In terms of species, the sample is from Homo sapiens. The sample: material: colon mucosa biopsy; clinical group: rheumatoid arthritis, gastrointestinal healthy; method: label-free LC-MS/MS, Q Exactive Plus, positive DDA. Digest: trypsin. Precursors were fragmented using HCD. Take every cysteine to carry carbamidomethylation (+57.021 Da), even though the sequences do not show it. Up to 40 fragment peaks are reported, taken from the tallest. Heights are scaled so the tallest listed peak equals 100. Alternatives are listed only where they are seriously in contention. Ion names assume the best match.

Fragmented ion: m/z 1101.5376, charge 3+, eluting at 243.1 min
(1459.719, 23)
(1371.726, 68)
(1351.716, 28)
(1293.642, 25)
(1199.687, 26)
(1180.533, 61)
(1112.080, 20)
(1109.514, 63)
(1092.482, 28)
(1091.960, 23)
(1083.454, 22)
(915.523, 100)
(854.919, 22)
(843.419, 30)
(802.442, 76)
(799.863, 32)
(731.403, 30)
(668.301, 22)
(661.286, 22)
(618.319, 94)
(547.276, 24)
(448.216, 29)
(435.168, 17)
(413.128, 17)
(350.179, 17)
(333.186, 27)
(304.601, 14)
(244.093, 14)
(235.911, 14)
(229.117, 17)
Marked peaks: 244.093 b2, 333.186 y3, 448.216 y4, 547.276 y5, 618.319 y6, 731.403 y7, 802.442 y8, 915.523 y9, 1199.687 y12, 1371.726 y14
Best hit: DQALAERCLAALTECAASGDGNILALAVDASR
Confidence: 90%
Elemental formula: C135H228N42O50S2
Error: -3.7 ppm
Taxon: Homo sapiens
Measured neutral mass: 3301.591 Da
Order taken from the database: D1-Q2, A3-S18, G19-D20, G21-I23, A30-R32